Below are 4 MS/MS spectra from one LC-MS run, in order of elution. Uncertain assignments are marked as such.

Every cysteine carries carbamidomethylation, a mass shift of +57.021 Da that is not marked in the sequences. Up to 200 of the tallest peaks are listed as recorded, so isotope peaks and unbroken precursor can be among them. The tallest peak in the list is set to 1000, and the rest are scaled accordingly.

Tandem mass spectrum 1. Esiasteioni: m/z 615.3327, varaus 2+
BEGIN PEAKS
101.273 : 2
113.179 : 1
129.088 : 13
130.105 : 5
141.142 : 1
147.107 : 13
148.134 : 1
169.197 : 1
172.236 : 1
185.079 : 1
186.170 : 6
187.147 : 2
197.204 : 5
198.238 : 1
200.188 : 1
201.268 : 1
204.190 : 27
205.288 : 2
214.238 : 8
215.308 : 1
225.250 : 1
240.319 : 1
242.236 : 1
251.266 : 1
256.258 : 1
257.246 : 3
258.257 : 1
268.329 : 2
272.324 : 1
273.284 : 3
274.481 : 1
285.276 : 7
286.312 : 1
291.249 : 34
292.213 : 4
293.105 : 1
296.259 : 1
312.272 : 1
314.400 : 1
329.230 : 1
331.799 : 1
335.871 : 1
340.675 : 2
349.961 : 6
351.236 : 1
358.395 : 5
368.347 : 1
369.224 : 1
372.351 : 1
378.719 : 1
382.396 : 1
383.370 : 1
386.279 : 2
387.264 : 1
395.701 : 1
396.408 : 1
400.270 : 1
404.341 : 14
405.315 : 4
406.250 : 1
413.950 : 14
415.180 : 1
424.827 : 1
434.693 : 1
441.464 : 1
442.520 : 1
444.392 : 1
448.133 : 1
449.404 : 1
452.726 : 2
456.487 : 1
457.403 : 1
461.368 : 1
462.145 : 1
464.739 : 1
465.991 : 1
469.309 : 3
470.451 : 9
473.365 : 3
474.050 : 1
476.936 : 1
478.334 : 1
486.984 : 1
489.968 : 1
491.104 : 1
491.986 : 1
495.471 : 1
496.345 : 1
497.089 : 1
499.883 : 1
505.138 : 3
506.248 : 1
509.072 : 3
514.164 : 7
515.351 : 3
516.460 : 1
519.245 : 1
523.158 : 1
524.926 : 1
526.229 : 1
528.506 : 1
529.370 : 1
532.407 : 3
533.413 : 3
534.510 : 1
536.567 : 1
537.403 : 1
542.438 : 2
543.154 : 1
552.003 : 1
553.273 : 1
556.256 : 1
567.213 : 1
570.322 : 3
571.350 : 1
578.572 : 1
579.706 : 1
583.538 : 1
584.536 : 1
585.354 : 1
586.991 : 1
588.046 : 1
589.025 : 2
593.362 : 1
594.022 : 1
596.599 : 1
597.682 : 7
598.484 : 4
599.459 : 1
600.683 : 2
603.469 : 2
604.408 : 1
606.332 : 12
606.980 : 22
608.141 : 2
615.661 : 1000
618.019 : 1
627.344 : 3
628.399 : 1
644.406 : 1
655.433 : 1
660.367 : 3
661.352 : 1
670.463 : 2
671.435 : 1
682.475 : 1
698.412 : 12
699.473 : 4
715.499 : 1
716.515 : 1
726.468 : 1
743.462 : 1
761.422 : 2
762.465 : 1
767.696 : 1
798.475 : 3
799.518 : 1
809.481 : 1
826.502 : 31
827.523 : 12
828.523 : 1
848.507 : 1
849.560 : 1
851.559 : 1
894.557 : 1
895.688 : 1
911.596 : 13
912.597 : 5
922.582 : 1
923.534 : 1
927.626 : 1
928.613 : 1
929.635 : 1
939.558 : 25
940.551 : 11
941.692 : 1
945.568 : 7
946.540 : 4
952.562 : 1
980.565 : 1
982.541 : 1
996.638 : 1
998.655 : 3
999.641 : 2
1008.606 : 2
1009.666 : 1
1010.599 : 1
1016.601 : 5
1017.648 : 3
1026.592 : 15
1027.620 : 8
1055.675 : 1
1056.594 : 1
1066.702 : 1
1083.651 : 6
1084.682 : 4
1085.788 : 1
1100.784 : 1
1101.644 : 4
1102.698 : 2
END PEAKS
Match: GRAPSTGAQLSGK (60%) / another sequence or form (40%)
Fragment annotation: 660.367 is y7, 761.422 is y8, 464.739 is y10-NH3++, 553.273 is b6-NH3, 340.675 is b8-H2O++, 606.332 is parent-H2O++

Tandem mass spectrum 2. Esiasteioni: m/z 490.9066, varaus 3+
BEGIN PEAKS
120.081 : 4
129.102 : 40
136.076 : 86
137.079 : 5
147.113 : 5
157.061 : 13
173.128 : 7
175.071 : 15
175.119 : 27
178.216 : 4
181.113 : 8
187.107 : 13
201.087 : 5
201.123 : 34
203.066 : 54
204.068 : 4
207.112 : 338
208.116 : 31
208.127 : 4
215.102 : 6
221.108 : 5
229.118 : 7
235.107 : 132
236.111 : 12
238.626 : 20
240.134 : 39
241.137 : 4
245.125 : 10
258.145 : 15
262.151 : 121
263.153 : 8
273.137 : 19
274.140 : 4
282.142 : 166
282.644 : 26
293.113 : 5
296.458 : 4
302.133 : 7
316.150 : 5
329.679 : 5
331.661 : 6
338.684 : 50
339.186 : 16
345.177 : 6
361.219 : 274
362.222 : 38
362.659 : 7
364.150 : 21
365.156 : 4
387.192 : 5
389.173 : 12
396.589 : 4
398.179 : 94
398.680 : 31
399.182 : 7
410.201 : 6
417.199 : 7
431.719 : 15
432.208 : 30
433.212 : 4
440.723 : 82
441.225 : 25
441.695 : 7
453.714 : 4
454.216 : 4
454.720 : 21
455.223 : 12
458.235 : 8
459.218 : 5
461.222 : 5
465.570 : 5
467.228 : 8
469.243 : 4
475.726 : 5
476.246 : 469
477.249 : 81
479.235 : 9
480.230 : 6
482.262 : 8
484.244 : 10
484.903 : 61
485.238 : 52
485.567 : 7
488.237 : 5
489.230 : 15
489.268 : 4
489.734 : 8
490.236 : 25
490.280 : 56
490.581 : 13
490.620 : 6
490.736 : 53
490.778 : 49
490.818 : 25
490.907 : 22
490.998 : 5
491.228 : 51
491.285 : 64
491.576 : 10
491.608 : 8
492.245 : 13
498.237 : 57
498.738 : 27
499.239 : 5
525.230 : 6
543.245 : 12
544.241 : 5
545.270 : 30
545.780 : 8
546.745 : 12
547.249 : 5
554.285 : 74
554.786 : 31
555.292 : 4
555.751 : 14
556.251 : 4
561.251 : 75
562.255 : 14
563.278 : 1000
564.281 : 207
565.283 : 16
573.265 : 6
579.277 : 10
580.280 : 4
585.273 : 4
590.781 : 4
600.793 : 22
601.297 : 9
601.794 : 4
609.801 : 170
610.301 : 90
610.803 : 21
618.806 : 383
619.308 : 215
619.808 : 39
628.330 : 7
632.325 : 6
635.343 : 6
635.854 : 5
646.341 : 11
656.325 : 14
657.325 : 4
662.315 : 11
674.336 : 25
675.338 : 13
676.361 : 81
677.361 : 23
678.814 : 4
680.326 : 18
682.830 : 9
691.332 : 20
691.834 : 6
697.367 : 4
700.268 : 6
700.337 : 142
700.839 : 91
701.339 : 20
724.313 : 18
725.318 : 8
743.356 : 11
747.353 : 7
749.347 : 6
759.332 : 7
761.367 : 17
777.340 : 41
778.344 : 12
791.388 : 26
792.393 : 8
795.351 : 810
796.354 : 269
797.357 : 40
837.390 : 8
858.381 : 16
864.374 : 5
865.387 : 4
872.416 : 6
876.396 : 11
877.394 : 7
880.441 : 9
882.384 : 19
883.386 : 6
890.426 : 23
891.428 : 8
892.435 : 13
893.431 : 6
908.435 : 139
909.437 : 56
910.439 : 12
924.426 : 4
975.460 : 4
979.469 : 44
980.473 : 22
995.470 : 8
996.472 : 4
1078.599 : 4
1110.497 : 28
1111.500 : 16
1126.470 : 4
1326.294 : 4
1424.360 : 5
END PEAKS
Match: AYEKSTDISDVSR (99%)
Modified residues: none; Chemical formula: C61H99N17O25; Residues the ladder does not order: none
Fragment annotation: 175.119 is y1, 262.151 is y2, 361.219 is y3, 181.113 is y3++, 476.246 is y4, 238.626 is y4++, 563.278 is y5, 282.142 is y5++, 676.361 is y6, 338.684 is y6++, 791.388 is y7, 892.435 is y8, 979.469 is y9, 554.285 is y10++, 618.806 is y11++, 700.337 is y12++, 467.228 is y12+++, 235.107 is b2, 364.150 is b3, 579.277 is b5, 680.326 is b6, 795.351 is b7, 398.179 is b7++, 908.435 is b8, 454.720 is b8++, 995.470 is b9, 498.237 is b9++, 1110.497 is b10, 555.751 is b10++, 245.125 is y2-NH3, 458.235 is y4-H2O, 459.218 is y4-NH3, 545.270 is y5-H2O, 273.137 is y5-H2O++, 329.679 is y6-H2O++, 387.192 is y7-H2O++, 609.801 is y11-H2O++, 691.332 is y12-H2O++, 662.315 is b6-H2O, 331.661 is b6-H2O++, 777.340 is b7-H2O, 389.173 is b7-H2O++, 890.426 is b8-H2O, 489.230 is b9-H2O++, 546.745 is b10-H2O++, 207.112 is a2, 880.441 is a8, 484.903 is parent-H2O+++, 490.907 is parent+++, 173.128 is int IS-CO, 175.071 is int SD-CO, 187.107 is int VS, 201.123 is int IS, 203.066 is int SD, 215.102 is int DV, 229.118 is int DI, 240.134 is int EK-H2O, 258.145 is int EK, 293.113 is int YE, 302.133 is int SDV, 316.150 is int DIS, 345.177 is int EKS, 417.199 is int STDI, 432.208 is int KSTD, 136.076 is imm. Y, 137.079 is imm. Y isotope, 204.068 is int SD isotope, 208.116 is a2 isotope, 236.111 is b2 isotope, 241.137 is int EK-H2O isotope, 263.153 is y2 isotope, 282.644 is y5++ isotope, 339.186 is y6++ isotope, 362.222 is y3 isotope, 365.156 is b3 isotope, 398.680 is b7++ isotope, 399.182 is b7++ 2nd isotope, 433.212 is int KSTD isotope, 455.223 is b8++ isotope, 477.249 is y4 isotope, 485.238 is parent-H2O+++ isotope, 489.734 is b9-H2O++ isotope, 498.738 is b9++ isotope, 499.239 is b9++ 2nd isotope, 547.249 is b10-H2O++ isotope, 554.786 is y10++ isotope, 555.292 is y10++ 2nd isotope, 556.251 is b10++ isotope, 564.281 is y5 isotope, 565.283 is y5 2nd isotope, 580.280 is b5 isotope, 610.301 is y11-H2O++ isotope, 610.803 is y11-H2O++ 2nd isotope, 619.308 is y11++ isotope, 619.808 is y11++ 2nd isotope, 677.361 is y6 isotope, 691.834 is y12-H2O++ isotope, 700.839 is y12++ isotope, 701.339 is y12++ 2nd isotope, 778.344 is b7-H2O isotope, 792.393 is y7 isotope, 796.354 is b7 isotope, 797.357 is b7 2nd isotope, 891.428 is b8-H2O isotope, 893.431 is y8 isotope, 909.437 is b8 isotope, 910.439 is b8 2nd isotope, 980.473 is y9 isotope, 996.472 is b9 isotope, 1111.500 is b10 isotope

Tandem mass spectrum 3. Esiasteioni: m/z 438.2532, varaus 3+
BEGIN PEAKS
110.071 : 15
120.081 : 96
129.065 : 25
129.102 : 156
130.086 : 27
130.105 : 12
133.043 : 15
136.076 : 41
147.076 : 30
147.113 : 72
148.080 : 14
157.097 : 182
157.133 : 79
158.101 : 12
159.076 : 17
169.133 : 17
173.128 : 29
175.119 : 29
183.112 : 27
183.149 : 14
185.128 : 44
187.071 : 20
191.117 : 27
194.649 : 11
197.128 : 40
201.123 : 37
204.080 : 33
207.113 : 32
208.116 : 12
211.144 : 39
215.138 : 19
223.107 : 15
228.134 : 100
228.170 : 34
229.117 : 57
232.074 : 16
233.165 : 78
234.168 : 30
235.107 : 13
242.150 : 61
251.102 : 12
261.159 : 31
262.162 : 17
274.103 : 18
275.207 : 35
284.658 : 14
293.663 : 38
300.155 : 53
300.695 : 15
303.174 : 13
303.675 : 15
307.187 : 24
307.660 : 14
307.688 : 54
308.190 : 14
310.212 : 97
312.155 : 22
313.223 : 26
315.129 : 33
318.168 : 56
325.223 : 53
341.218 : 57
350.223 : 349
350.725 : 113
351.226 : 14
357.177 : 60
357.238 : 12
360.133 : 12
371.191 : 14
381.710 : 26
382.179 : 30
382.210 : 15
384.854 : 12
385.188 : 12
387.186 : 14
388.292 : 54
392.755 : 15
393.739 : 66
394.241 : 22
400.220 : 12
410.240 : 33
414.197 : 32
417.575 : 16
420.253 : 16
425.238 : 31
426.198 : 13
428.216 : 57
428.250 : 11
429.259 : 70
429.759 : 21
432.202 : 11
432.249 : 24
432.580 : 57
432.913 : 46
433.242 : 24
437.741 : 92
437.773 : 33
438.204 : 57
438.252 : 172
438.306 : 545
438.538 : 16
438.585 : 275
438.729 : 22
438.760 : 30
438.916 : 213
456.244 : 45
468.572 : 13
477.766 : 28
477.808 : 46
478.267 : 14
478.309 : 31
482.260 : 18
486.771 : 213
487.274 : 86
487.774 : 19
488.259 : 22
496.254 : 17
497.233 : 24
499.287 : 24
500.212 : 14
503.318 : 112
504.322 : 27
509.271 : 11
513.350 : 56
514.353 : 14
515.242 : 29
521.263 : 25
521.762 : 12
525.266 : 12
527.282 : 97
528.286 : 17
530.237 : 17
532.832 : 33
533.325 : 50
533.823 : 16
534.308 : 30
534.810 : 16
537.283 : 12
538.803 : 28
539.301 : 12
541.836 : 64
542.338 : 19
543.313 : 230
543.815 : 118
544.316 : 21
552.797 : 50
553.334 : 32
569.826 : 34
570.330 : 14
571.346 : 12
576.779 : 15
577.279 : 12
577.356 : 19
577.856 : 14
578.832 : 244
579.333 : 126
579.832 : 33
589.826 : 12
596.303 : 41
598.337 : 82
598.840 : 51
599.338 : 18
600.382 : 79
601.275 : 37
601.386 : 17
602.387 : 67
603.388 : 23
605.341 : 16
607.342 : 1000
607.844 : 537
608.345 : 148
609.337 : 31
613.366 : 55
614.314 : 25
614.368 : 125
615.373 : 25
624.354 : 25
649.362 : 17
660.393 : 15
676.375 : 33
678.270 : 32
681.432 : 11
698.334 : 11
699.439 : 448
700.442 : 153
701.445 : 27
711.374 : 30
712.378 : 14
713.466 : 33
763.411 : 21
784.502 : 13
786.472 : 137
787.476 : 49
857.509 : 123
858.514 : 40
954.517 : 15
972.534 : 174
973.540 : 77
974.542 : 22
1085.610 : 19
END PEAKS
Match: VGALDASPVDLKK (99%)
Modified residues: none; Chemical formula: C58H101N15O19; Residues the ladder does not order: none
Fragment annotation: 147.113 is y1, 275.207 is y2, 388.292 is y3, 194.649 is y3++, 503.318 is y4, 602.387 is y5, 699.439 is y6, 350.223 is y6++, 786.472 is y7, 393.739 is y7++, 857.509 is y8, 429.259 is y8++, 972.534 is y9, 486.771 is y9++, 1085.610 is y10, 543.313 is y10++, 578.832 is y11++, 607.342 is y12++, 157.097 is b2, 228.134 is b3, 341.218 is b4, 456.244 is b5, 527.282 is b6, 614.314 is b7, 130.086 is y1-NH3, 681.432 is y6-H2O, 420.253 is y8-H2O++, 954.517 is y9-H2O, 477.766 is y9-H2O++, 534.308 is y10-H2O++, 569.826 is y11-H2O++, 598.337 is y12-H2O++, 509.271 is b6-H2O, 596.303 is b7-H2O, 129.102 is a2, 313.223 is a4, 428.250 is a5, 499.287 is a6, 432.249 is parent-H2O+++, 432.580 is parent-NH3+++, 438.252 is parent+++, 129.065 is int GA, 157.133 is int AL-CO, 159.076 is int AS, 169.133 is int PV-CO, 185.128 is int AL, 187.071 is int DA, 197.128 is int PV, 201.123 is int LD-CO, 229.117 is int LD, 242.150 is int GAL, 274.103 is int DAS, 300.155 is int ALD, 312.155 is int PVD, 357.177 is int GALD, 371.191 is int ALDA, 387.186 is int LDAS, 425.238 is int PVDL, 553.334 is int PVDLK, 130.105 is a2 isotope, 158.101 is b2 isotope, 350.725 is y6++ isotope, 351.226 is y6++ 2nd isotope, 394.241 is y7++ isotope, 429.759 is y8++ isotope, 432.913 is parent-NH3+++ isotope, 438.585 is parent+++ isotope, 438.916 is parent+++ 2nd isotope, 478.267 is y9-H2O++ isotope, 487.274 is y9++ isotope, 487.774 is y9++ 2nd isotope, 504.322 is y4 isotope, 528.286 is b6 isotope, 534.810 is y10-H2O++ isotope, 543.815 is y10++ isotope, 544.316 is y10++ 2nd isotope, 570.330 is y11-H2O++ isotope, 579.333 is y11++ isotope, 579.832 is y11++ 2nd isotope, 598.840 is y12-H2O++ isotope, 599.338 is y12-H2O++ 2nd isotope, 603.388 is y5 isotope, 607.844 is y12++ isotope, 608.345 is y12++ 2nd isotope, 700.442 is y6 isotope, 701.445 is y6 2nd isotope, 787.476 is y7 isotope, 858.514 is y8 isotope, 973.540 is y9 isotope, 974.542 is y9 2nd isotope

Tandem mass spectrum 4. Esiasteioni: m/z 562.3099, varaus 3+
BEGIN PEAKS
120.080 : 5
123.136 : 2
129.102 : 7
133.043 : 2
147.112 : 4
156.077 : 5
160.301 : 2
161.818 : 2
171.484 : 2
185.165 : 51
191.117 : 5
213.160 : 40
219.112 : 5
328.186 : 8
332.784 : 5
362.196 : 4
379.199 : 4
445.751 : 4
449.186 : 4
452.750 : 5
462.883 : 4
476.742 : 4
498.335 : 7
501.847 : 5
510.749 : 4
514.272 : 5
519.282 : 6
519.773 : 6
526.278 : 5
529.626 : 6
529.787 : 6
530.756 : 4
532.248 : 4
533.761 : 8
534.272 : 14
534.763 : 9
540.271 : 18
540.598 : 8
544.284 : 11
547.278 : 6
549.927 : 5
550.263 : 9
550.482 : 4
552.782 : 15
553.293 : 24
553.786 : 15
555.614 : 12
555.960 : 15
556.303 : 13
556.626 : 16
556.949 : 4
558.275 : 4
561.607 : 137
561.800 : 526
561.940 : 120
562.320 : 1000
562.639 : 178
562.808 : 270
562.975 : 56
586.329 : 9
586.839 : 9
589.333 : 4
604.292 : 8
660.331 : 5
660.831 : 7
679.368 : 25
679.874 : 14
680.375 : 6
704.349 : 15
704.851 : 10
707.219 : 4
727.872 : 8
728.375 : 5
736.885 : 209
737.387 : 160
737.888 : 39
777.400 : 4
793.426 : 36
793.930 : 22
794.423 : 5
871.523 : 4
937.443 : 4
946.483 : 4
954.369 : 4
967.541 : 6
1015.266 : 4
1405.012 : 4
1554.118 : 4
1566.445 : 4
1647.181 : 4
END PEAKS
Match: VIDWYQHLQINKK (90%)
Modified residues: none; Chemical formula: C79H121N21O20; Residues the ladder does not order: Y5-K12
Fragment annotation: 147.112 is y1, 586.329 is y9++, 679.368 is y10++, 736.885 is y11++, 793.426 is y12++, 213.160 is b2, 328.186 is b3, 514.272 is b4, 129.102 is y1-H2O, 727.872 is y11-H2O++, 185.165 is a2, 556.303 is parent-H2O+++, 556.626 is parent-NH3+++, 679.874 is y10++ isotope, 680.375 is y10++ 2nd isotope, 728.375 is y11-H2O++ isotope, 737.387 is y11++ isotope, 737.888 is y11++ 2nd isotope, 793.930 is y12++ isotope

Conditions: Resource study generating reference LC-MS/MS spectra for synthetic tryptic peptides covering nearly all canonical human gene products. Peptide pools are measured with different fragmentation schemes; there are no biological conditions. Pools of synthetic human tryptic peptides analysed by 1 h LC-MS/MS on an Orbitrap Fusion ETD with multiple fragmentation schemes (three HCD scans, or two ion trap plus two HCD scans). Conditions of this sample: run type: standard. The spectra were recorded with HCD fragmentation. Source: synthetic peptides.